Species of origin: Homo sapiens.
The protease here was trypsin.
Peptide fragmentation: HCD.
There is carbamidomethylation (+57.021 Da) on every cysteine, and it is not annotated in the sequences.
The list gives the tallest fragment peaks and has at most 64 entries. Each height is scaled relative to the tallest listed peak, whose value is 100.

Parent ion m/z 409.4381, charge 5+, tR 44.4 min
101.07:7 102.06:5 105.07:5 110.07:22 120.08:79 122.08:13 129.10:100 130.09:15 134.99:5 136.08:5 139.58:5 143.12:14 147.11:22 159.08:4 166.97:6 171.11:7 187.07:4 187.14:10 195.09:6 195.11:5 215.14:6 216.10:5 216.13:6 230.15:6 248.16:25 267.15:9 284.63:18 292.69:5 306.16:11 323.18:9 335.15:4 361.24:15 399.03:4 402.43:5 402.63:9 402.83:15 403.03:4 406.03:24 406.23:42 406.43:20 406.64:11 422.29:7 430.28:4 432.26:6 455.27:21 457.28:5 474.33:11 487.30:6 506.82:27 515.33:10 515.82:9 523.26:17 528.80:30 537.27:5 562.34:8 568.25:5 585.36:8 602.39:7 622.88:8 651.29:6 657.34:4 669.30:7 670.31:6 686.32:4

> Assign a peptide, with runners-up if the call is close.
KGHFDTLSKGELKQLLTK
Estimated confidence: confident, 99%

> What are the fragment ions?
* 129.10 = y1-H2O
* 120.08 = immonium F
* 406.23 = prec-NH3(5+) iso1
* 248.16 = y2
* 406.03 = prec-NH3(5+)
* 147.11 = y1
* 110.07 = immonium H
* 406.43 = prec-NH3(5+) iso2
* 284.63 = b5-NH3(2+)
* 130.09 = y1-NH3
* 361.24 = y3
* 306.16 = b3-NH3
* 474.33 = y4
* 406.64 = prec-NH3(5+) iso3
* 187.14 = int(TL-CO)
* 515.33 = y9(2+)
* 323.18 = b3
* 622.88 = y11(2+)
* 585.36 = y5-NH3
* 422.29 = y7(2+)
* 602.39 = y5
* 669.30 = b6-NH3
* 101.07 = immonium Q
* 216.13 = int(SK)
* 230.15 = y2-H2O
* 195.09 = int(GH)
* 215.14 = int(TL)
* 102.06 = immonium E
* 292.69 = y5-H2O(2+)
* 568.25 = b5-NH3
* 686.32 = b6
* 335.15 = b6-NH3(2+)
* 187.07 = int(GE)
* 657.34 = b12(2+)
* 159.08 = int(GE-CO)

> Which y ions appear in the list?
y1, y2, y3, y4, y5, y7, y9 and y11.

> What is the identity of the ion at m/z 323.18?
The identity of the m/z 323.18 peak is b3: the first 3 residues (KGH), charge 1+.

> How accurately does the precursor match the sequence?
Error +0.8 ppm vs. calculated m/z 409.4378.

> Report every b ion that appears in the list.
b3, b6 and b12.